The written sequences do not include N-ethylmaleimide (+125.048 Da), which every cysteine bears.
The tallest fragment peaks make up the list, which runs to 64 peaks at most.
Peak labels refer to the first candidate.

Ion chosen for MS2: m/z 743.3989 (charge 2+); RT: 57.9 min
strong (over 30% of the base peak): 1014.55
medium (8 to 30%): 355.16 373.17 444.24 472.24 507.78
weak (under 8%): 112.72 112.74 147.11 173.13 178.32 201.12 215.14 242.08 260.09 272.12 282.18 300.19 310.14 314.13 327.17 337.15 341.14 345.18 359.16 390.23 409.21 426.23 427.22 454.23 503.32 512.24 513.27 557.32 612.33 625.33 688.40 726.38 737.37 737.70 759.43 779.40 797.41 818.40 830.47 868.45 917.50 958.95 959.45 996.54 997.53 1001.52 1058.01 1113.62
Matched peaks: y1 (147.11); y4 (390.23); y5 (503.32); y7 (688.40); y8 (759.43); y9 (830.47); y10 (917.50); y11 (1014.55); y11++ (507.78); y12 (1113.62); y12++ (557.32); b3 (260.09); b4 (373.17); b5 (472.24); y2-NH3 (201.12); y11-H2O (996.54); y11-NH3 (997.53); b3-H2O (242.08); b4-H2O (355.16); b5-H2O (454.23); a4 (345.18); a5 (444.24); internal IT (215.14); internal SLV-H2O (282.18); internal SLV (300.19); internal PSAA (327.17); internal PSAANA (512.24)
Peptide call: GDSLVPSAANAITAAK (0.99)
Monoisotopic mass: 1484.7835 Da; Precursor mass error: -0.2 ppm; Matched intensity: 82%; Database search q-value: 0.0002; Order not shown by the fragments: G1-S3, N10-A11, T13-A15

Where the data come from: Species listed for the study: Yarrowia lipolytica and Rhodotorula toruloides. Experimental condition: strain: IFO0880; material: cells; method: label-free data-dependent acquisition, Orbitrap Fusion Lumos. Protein cleavage by trypsin. Fragmented by HCD.